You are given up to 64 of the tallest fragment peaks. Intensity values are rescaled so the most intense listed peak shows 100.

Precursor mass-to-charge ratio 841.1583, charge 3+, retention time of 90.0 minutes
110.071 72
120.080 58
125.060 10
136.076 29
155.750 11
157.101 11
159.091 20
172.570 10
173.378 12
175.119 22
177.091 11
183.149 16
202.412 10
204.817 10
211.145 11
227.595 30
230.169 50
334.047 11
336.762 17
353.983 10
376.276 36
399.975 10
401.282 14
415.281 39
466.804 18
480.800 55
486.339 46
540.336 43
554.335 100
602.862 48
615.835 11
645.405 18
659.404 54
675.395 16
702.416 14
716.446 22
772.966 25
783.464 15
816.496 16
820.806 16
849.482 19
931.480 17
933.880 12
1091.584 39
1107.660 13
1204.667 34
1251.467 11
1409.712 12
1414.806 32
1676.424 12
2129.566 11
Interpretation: [+229.1629]-LK[+229.1629]EMFPIINQFTDVLVR
How sure: confident, 99%
Modifications: a TMT 6/10/11-plex tag on the N-terminus and a TMT 6/10/11-plex tag on K2; Monoisotopic mass: 2520.4544 Da; Precursor mass error: -0.5 ppm; Intensity explained: 53%; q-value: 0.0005; Residues the ladder does not order: L1-E3, T12-D13, V14-V16
Peak annotations: 120.080 [Imm-F]; 175.119 [y1]; 183.149 [int(PI-CO)]; 211.145 [int(PI)]; 230.169 [whole tag]; 415.281 [b3^2]; 480.800 [b4^2]; 486.339 [y4]; 554.335 [b5^2]; 602.862 [b6^2]; 659.404 [b7^2]; 702.416 [y6]; 772.966 [b9^2]; 849.482 [y7]; 1091.584 [y9]; 1107.660 [b5]; 1204.667 [y10]; 1414.806 [y12]

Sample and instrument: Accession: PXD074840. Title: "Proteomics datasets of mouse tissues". organism=Mus musculus. Sample conditions: strain: C57BL/6N; sex: male and female mixed in TMT set. Digested with trypsin. Measured on Orbitrap Exploris 240 (HCD).